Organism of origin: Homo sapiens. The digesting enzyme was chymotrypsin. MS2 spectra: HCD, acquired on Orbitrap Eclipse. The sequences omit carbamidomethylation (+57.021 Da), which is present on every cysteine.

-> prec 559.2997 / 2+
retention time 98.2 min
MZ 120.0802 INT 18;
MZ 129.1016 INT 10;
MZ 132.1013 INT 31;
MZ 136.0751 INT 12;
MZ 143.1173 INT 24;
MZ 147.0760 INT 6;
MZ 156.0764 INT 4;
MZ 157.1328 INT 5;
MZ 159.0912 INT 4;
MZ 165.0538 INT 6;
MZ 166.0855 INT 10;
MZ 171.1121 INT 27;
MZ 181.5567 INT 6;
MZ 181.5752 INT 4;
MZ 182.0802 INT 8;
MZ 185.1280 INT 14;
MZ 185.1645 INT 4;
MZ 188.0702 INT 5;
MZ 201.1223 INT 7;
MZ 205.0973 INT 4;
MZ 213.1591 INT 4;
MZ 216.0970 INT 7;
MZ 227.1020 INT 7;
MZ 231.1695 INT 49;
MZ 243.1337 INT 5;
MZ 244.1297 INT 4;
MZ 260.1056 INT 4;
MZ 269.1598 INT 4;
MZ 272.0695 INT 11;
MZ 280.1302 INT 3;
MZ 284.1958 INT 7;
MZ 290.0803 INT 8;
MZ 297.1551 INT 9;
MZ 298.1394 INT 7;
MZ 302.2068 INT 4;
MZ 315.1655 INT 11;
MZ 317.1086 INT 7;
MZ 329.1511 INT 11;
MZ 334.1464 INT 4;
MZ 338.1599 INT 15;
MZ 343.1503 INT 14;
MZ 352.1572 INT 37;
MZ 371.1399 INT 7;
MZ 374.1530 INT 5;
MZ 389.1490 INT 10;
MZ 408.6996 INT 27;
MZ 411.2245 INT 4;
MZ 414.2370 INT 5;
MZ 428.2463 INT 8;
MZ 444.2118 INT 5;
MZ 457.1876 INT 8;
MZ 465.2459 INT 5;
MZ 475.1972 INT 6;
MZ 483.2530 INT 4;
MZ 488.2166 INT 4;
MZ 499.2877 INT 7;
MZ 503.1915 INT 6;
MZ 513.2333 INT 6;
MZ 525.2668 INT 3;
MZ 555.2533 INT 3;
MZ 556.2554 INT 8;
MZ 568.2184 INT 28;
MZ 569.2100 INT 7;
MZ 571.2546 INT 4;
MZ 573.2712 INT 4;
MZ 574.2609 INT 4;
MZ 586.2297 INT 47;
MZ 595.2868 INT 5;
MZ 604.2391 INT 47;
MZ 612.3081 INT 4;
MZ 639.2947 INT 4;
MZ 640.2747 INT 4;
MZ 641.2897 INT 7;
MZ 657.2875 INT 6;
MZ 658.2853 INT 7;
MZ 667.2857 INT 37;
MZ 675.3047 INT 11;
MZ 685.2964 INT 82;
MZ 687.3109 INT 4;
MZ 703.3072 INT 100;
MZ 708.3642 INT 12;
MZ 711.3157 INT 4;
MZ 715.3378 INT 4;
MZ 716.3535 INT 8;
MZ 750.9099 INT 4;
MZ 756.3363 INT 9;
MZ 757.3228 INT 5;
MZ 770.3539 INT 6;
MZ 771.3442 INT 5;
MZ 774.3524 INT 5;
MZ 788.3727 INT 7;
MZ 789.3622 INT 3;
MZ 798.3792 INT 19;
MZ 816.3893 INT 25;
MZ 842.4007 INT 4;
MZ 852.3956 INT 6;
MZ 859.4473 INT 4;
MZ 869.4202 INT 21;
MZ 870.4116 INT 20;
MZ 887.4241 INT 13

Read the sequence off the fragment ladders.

The precursor ion at m/z 559.2997 carries charge 2+, so its neutral mass is 1116.585 Da.

From the C-terminus, the y series, with water plus one proton (19.018) as its origin:
y1 132.1013: +113.0835 = L/I
y2 231.1695: +99.0682 = V
y3 302.2068: +71.0373 = A
Delta (MH+ - last y): 815.39 = a stretch of undetermined residues

The b-ion series, read from the N-terminus, with a start of 1.007 (one proton):
b2 290.0803: +289.0730 = a gap (could be C(+57.02) + E, in either order)
b3 389.1490: +99.0687 = V
b4 503.1915: +114.0425 = N
b5 604.2391: +101.0476 = T
b6 703.3072: +99.0681 = V
b7 816.3893: +113.0821 = L/I
b8 887.4241: +71.0348 = A
Beyond the last b ion, up to the whole peptide (MH+, less water): 212.16 = a gap (could be L/I + V, in either order)

These steps get as far as [289.0730 Da]VNTVLAVL, leaving the gaps open. I and L are not distinguished.

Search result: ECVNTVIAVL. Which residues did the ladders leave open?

EC(cam) weighs 289.073, for the gap of 289.0730.
The whole peptide comes to 1116.585 Da, against 1116.585 measured.

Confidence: firm
Marked peaks:
y1	132.1013
int. AV-CO	143.1173
int. IA-CO	157.1328
int. AV	171.1121
int. IA	185.1280
int. TV	201.1223
y2-H2O	213.1591
int. NT	216.0970
y2	231.1695
int. CV	260.1056
b2-H2O	272.0695
y3-H2O	284.1958
b2	290.0803
int. VNT-H2O	297.1551
y3	302.2068
int. VNT	315.1655
b3-H2O	371.1399
b3	389.1490
int. VNTV	414.2370
int. NTVI	428.2463
a4	475.1972
b4	503.1915
b5-H2O	586.2297
b5	604.2391
b6-H2O	685.2964
b6	703.3072
b7-H2O	798.3792
b7	816.3893
b8-H2O	869.4202
b8	887.4241